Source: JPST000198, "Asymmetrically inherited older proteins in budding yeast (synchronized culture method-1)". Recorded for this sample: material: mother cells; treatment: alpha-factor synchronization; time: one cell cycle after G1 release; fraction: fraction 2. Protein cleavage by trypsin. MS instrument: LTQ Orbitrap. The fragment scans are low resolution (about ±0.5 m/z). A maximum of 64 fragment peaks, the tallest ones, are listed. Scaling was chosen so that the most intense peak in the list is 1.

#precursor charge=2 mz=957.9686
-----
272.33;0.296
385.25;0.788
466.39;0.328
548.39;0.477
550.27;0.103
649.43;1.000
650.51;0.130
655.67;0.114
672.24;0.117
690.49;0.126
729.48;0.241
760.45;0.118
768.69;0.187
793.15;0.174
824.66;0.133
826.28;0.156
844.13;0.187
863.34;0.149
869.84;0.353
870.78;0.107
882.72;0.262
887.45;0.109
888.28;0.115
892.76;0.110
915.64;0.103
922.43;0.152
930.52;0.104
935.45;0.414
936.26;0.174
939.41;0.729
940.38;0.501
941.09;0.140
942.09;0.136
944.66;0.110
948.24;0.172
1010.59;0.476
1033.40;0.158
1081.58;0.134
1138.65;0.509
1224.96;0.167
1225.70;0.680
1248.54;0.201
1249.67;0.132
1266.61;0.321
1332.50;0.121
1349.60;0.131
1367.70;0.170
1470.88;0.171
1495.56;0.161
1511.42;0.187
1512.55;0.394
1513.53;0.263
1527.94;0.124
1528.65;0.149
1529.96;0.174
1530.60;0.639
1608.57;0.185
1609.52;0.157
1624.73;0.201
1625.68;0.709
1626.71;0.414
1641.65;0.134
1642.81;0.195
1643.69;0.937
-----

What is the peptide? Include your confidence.
IDTDNMSGAQNLTYIPR(+6)
Posterior probability: 99%

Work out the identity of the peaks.
768.69 = y6 | 882.72 = y7 | 1010.59 = y8 | 1081.58 = y9 | 1138.65 = y10 | 1225.70 = y11 | 1470.88 = y13 | 844.13 = y15(2+) | 690.49 = b6 | 1033.40 = b10 | 672.24 = b6-H2O | 760.45 = b7-NH3 | 887.45 = b9-H2O | 888.28 = b9-NH3

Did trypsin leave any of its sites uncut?
Zero missed sites.

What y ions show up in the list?
y6, y7, y8, y9, y10, y11, y13 and y15.